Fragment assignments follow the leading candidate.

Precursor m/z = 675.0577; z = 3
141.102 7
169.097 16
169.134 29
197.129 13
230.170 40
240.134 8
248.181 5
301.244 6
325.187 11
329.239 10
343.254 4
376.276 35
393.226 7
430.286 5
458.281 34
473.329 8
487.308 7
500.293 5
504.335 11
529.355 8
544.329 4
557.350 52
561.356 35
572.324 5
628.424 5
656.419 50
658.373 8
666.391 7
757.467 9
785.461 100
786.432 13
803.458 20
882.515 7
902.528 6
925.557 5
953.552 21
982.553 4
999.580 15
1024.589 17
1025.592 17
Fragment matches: 376.276 [y1 +K[+229.1629]]; 504.335 [y2 +Q]; 561.356 [y3 +G]; 803.458 [y5 +QN]; 902.528 [y6 +V]; 999.580 [y7 +P]; 500.293 [y7++]; 329.239 [b1 +[+229.1629]-V]; 458.281 [b2 +E]; 557.350 [b3 +V]; 656.419 [b4 +V]; 785.461 [b5 +E]; 882.515 [b6 +P]; 953.552 [b7 +A]; 1024.589 [b8 +A]; 487.308 [y2-NH3]; 544.329 [y3-NH3]; 658.373 [y4-NH3]; 786.432 [y5-NH3]; 982.553 [y7-NH3]; 301.244 [a1]; 430.286 [a2]; 529.355 [a3]; 628.424 [a4]; 757.467 [a5]; 925.557 [a7]; 141.102 [internal PA-CO]; 169.097 [internal PA]; 169.134 [internal PV-CO]; 197.129 [internal PV]; 240.134 [internal PAA]; 325.187 [internal PVQ]; 230.170 [cleaved tag]; 1025.592 [b8 iso1]
Best hit: [+229.1629]-VEVVEPAAPVQNGQK[+229.1629]
Certainty: very strong
Modified residues: a TMT 6/10/11-plex tag on the N-terminus and a TMT 6/10/11-plex tag on K15 | Elemental formula: C84[13C]8H153N21[15N]2O27 | Theoretical neutral mass: 2022.1515 Da | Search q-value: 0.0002 | Organism: Drosophila melanogaster

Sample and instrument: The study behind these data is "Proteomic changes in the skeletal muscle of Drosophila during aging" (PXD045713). Sample species: Drosophila melanogaster. Sample conditions: run type: fraction series; strain: w1118; material: thorax (skeletal muscle), male; mixed conditions: age 1 week and 8 weeks; fraction: 11. The peptides result from digestion with trypsin. Spectra from Orbitrap Fusion, fragmentation method HCD.